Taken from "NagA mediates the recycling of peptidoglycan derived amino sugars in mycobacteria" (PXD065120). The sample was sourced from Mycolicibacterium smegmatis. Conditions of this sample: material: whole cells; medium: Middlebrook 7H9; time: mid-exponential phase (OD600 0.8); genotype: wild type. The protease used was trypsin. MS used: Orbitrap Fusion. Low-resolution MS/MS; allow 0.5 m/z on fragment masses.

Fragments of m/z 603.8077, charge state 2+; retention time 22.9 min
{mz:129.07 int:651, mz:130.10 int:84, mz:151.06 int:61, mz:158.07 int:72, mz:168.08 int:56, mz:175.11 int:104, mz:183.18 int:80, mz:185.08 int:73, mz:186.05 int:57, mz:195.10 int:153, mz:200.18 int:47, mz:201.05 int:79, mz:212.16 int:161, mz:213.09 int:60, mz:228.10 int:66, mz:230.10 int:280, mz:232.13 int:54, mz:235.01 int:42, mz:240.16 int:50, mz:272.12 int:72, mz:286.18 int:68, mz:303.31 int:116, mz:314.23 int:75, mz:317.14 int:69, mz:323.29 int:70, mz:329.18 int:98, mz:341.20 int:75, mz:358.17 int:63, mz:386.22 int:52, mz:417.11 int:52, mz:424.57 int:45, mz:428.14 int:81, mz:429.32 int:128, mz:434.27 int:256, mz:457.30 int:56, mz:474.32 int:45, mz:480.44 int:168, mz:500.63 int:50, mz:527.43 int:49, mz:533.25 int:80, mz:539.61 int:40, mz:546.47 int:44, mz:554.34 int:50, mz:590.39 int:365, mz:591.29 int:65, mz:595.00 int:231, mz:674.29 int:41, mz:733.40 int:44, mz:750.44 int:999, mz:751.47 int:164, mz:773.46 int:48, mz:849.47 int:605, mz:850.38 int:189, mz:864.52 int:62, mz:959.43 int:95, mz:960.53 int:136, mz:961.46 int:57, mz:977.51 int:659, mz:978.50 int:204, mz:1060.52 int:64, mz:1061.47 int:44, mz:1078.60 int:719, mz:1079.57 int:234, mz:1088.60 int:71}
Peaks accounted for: 175.11 [y_1 +R] | 232.13 [y_2 +G] | 303.31 [y_3 +A] | 434.27 [y_4 +M] | 533.25 [y_5 +V] | 590.39 [y_6 +G] | 750.44 [y_7 +C[+57.0215]] | 849.47 [y_8 +V] | 977.51 [y_9 +Q] | 1078.60 [y_10 +T] | 230.10 [b_2 +KT] | 358.17 [b_3 +Q] | 457.30 [b_4 +V] | 674.29 [b_6 +C[+57.0215]G] | 773.46 [b_7 +V] | 158.07 [y_1-NH3] | 286.18 [y_3-NH3] | 733.40 [y_7-NH3] | 960.53 [y_9-NH3] | 1060.52 [y_10-H2O] | 212.16 [b_2-H2O] | 341.20 [b_3-NH3] | 429.32 [a_4] | 595.00 [precursor-H2O++] | 591.29 [y_6 M+1] | 751.47 [y_7 M+1] | 850.38 [y_8 M+1] | 961.46 [y_9-NH3 M+1] | 978.50 [y_9 M+1] | 1079.57 [y_10 M+1]
Sequence: KTQVC[+57.0215]GVMAGR
Confidence: very strong
Also possible: n/a
Modifications: carbamidomethylation on C5 | Chemical formula: C48H87N17O15S2 | Calculated mass: 1205.6009 Da | Bond coverage: 10 of 10 | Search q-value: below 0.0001 | From protein: L-lysine-epsilon aminotransferase (lat, I7FH82) | Location: 307-317 | Organism: Mycolicibacterium smegmatis | Order not shown by the fragments: none